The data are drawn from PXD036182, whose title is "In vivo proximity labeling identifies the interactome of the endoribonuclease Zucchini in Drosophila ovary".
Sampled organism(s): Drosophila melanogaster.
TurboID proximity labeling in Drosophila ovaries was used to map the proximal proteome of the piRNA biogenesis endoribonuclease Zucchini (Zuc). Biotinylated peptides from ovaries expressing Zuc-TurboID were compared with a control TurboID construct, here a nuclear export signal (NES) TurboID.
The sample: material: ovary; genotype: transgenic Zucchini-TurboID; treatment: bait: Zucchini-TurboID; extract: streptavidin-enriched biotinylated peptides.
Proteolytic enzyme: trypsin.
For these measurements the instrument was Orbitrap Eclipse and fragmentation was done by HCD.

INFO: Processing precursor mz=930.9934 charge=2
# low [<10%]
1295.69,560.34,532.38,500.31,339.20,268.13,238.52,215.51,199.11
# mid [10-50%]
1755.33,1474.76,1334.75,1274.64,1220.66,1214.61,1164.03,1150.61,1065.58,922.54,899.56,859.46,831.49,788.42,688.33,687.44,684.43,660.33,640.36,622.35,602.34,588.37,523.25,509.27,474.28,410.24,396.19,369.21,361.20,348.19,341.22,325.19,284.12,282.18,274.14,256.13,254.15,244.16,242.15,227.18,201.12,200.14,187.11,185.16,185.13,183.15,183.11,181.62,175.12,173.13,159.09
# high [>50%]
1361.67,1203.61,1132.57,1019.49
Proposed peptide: SVSLLSAALC[+57.0215]AWQIWR
Reliability: almost certain, 99%
Molecular formula: C85H133N23O22S; Theoretical neutral mass: 1859.9716 Da; Cleavages seen: 14 of 15; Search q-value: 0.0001; Taxon: Drosophila melanogaster
Annotation: y1 175.12 | y2 361.20 | y3 474.28 | y4 602.34 | y5 788.42 | y6 859.46 | y7 1019.49 | y8 1132.57 | y9 1203.61 | y10 1274.64 | y11 1361.67 | y12 1474.76 | b2 187.11 | b3 274.14 | b3-18 256.13 | b4-18 369.21 | b7-18 640.36 | int. SL-28 173.13 | int. SL-18 183.11 | int. AL 185.13 | int. SL 201.12 | int. LL 227.18 | int. QI 242.15 | imm(W) 159.09